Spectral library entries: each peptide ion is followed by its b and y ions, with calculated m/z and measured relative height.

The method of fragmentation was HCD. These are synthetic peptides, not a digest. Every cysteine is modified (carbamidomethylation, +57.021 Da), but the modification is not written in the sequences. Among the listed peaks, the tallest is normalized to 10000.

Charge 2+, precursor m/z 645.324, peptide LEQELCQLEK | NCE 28
mz 147.113 rel_int 2306 id y1, mz 243.134 rel_int 6685 id b2, mz 276.155 rel_int 1705 id y2
mz 371.193 rel_int 2866 id b3, mz 389.239 rel_int 1931 id y3, mz 395.710 rel_int 1223 id y6^2
mz 500.235 rel_int 1512 id b4, mz 517.298 rel_int 2385 id y4, mz 524.261 rel_int 2688 id y8^2
mz 613.319 rel_int 412 id b5, mz 677.329 rel_int 7441 id y5, mz 773.350 rel_int 470 id b6
mz 790.413 rel_int 6875 id y6, mz 901.408 rel_int 1628 id b7, mz 919.455 rel_int 8281 id y7
mz 1047.514 rel_int 10000 id y8, mz 1176.557 rel_int 2059 id y9

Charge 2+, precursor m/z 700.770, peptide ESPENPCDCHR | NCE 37
mz 175.119 rel_int 1521 id y1, mz 217.082 rel_int 142 id b2, mz 312.178 rel_int 514 id y2
mz 314.135 rel_int 266 id b3, mz 422.663 rel_int 2333 id y6^2, mz 443.177 rel_int 120 id b4
mz 472.209 rel_int 2507 id y3, mz 479.685 rel_int 626 id y7^2, mz 544.206 rel_int 106 id y8^2
mz 587.235 rel_int 1170 id y4, mz 592.732 rel_int 945 id y9^2, mz 747.266 rel_int 1304 id y5
mz 844.319 rel_int 10000 id y6, mz 958.362 rel_int 3132 id y7, mz 1087.404 rel_int 1132 id y8
mz 1184.457 rel_int 779 id y9

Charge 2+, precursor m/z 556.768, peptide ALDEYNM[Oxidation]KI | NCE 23
mz 132.102 rel_int 359 id y1, mz 185.128 rel_int 4495 id b2, mz 260.197 rel_int 453 id y2
mz 300.155 rel_int 1675 id b3, mz 407.232 rel_int 321 id y3, mz 429.198 rel_int 789 id b4
mz 464.708 rel_int 1077 id y7^2, mz 491.221 rel_int 629 id b8^2, mz 521.275 rel_int 2144 id y4
mz 684.339 rel_int 2074 id y5, mz 813.381 rel_int 1879 id y6, mz 853.340 rel_int 328 id b7
mz 928.408 rel_int 10000 id y7, mz 981.435 rel_int 393 id b8

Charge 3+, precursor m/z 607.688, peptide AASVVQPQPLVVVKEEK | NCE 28
mz 143.081 rel_int 1610 id b2, mz 147.113 rel_int 324 id y1, mz 230.114 rel_int 1398 id b3
mz 276.155 rel_int 522 id y2, mz 329.182 rel_int 1114 id b4, mz 415.753 rel_int 107 id y7^2
mz 428.250 rel_int 610 id b5, mz 520.821 rel_int 977 id y9^2, mz 533.293 rel_int 593 id y4
mz 556.309 rel_int 453 id b6, mz 584.850 rel_int 133 id y10^2, mz 632.361 rel_int 508 id y5
mz 633.377 rel_int 10000 id y11^2, mz 697.406 rel_int 1248 id y12^2, mz 731.430 rel_int 917 id y6
mz 746.940 rel_int 2009 id y13^2, mz 796.475 rel_int 349 id y14^2, mz 830.498 rel_int 840 id y7
mz 839.991 rel_int 1582 id y15^2, mz 943.582 rel_int 125 id y8, mz 1040.635 rel_int 5479 id y9
mz 1168.694 rel_int 115 id y10, mz 1265.746 rel_int 2524 id y11

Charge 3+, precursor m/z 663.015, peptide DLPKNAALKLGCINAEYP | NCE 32
mz 116.071 rel_int 10000 id y1, mz 229.118 rel_int 1277 id b2, mz 279.134 rel_int 2788 id y2
mz 320.177 rel_int 64 id b6^2, mz 326.171 rel_int 81 id b3, mz 355.695 rel_int 95 id b7^2
mz 412.237 rel_int 100 id b8^2, mz 454.266 rel_int 123 id b4, mz 532.827 rel_int 94 id b10^2
mz 568.309 rel_int 249 id b5, mz 639.346 rel_int 409 id b6, mz 641.353 rel_int 767 id b12^2
mz 697.895 rel_int 252 id b13^2, mz 710.383 rel_int 471 id b7, mz 754.916 rel_int 560 id b14^2
mz 790.435 rel_int 495 id b15^2, mz 823.467 rel_int 696 id b8, mz 854.956 rel_int 757 id b16^2
mz 936.488 rel_int 119 id b17^2, mz 936.506 rel_int 119 id y17^2, mz 951.562 rel_int 153 id b9

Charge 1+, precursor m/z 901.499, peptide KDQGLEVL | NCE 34
mz 132.102 rel_int 398 id y1, mz 231.170 rel_int 568 id y2, mz 244.129 rel_int 5688 id b2
mz 360.213 rel_int 171 id y3, mz 372.188 rel_int 4214 id b3, mz 429.209 rel_int 1898 id b4
mz 542.293 rel_int 6187 id b5, mz 658.377 rel_int 452 id y6, mz 671.336 rel_int 10000 id b6
mz 770.404 rel_int 8374 id b7